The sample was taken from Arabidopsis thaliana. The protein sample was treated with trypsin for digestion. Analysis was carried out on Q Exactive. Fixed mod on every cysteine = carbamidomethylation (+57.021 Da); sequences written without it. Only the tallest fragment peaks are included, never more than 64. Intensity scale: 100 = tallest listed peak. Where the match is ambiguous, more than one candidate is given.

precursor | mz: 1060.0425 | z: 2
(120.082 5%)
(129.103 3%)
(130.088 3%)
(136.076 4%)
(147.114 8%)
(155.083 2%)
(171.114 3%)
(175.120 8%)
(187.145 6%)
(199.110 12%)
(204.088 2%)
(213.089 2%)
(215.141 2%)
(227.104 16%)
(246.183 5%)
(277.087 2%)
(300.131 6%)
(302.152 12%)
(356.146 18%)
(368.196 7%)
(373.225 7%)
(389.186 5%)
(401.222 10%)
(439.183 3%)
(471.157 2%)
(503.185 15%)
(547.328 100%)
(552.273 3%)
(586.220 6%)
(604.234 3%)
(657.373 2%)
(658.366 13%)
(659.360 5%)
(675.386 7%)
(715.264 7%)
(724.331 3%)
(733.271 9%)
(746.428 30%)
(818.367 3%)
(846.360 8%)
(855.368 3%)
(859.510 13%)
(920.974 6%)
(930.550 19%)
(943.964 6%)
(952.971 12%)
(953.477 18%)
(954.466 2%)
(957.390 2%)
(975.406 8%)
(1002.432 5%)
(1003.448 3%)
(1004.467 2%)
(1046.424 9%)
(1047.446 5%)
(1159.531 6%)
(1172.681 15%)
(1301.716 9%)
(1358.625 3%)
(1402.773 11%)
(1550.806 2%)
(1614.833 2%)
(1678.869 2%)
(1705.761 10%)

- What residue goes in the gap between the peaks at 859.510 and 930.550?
  The difference is 71.040, which corresponds to alanine (A), residue mass 71.037.

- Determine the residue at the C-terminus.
  K, lysine.

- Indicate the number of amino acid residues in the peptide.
  Peptide length = 19 residues.

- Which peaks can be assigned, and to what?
  m/z 120.082: immonium F
m/z 129.103: y(1)-H2O
m/z 130.088: y(1)-NH3
m/z 147.114: y(1)
m/z 155.083: internal PG
m/z 171.114: internal TP-CO
m/z 187.145: a(2)
m/z 199.110: internal TP
m/z 215.141: b(2)
m/z 227.104: internal PE
m/z 246.183: y(2)
m/z 277.087: internal EM(+15.99)
m/z 302.152: internal PGF
m/z 356.146: internal PEE
m/z 401.222: internal PGFV
m/z 503.185: internal PEEM(+15.99)
m/z 547.328: y(5)
m/z 552.273: b(5)-H2O
m/z 604.234: internal PEEM(+15.99)T
m/z 658.366: y(6)-NH3
m/z 675.386: y(6)
m/z 746.428: y(7)
m/z 818.367: b(7)
m/z 859.510: y(8)
m/z 920.974: y(17)-CH4SO^2
m/z 930.550: y(9)
m/z 943.964: y(17)-H2O^2
m/z 952.971: y(17)^2
m/z 953.477: y(17)^2 iso1
m/z 1172.681: y(11)
m/z 1301.716: y(12)
m/z 1402.773: y(13)
m/z 1678.869: y(15)

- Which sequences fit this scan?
  LTPEEM(+15.99)TELEAIAQPGFVK
Chance of being right: 0.99
Close rivals: none found